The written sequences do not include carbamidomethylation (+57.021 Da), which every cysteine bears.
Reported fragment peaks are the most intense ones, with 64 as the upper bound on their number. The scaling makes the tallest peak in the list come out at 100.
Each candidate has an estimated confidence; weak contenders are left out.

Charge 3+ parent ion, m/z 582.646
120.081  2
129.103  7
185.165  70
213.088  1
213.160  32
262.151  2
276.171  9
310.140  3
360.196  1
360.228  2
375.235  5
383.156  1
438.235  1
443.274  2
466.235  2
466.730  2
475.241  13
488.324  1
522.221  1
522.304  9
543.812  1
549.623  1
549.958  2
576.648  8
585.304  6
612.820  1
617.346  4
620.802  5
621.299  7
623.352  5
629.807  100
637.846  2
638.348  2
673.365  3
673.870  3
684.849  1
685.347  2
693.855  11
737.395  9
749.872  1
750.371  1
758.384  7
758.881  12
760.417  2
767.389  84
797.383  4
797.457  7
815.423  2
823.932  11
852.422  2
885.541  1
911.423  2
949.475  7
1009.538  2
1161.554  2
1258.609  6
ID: VIFKPPDPDNTFLSR
Confidence in the match: 0.99
Elemental formula: C81H124N20O23
Backbone bonds with an ion: 12 of 14
Measured neutral mass: 1744.916 Da
Residues the ladder does not order: P6-D7, S14-R15
Identified fragments:
262.15 y2
375.24 y3
522.30 y4
623.35 y5
737.40 y6
852.42 y7
949.48 y8
475.24 y8(2+)
1161.55 y10
1258.61 y11
629.81 y11(2+)
693.86 y12(2+)
767.39 y13(2+)
823.93 y14(2+)
549.62 y14(3+)
213.16 b2
360.23 b3
488.32 b4
797.46 b7
1009.54 b9
612.82 b11(2+)
360.20 y6-H2O(2+)
466.24 y8-H2O(2+)
466.73 y8-NH3(2+)
620.80 y11-H2O(2+)
621.30 y11-NH3(2+)
684.85 y12-H2O(2+)
685.35 y12-NH3(2+)
758.38 y13-H2O(2+)
758.88 y13-NH3(2+)
815.42 y14-NH3(2+)
185.17 a2
576.65 p-H2O(3+)
213.09 PD internal
276.17 FK internal
310.14 PPD internal
438.24 KPPD internal
522.22 PPDPD internal
120.08 imm. F
549.96 y14(3+) M+1

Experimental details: Recorded for this sample: run type: standard. Tandem mass spectra were obtained by HCD. Origin: chemical peptide synthesis.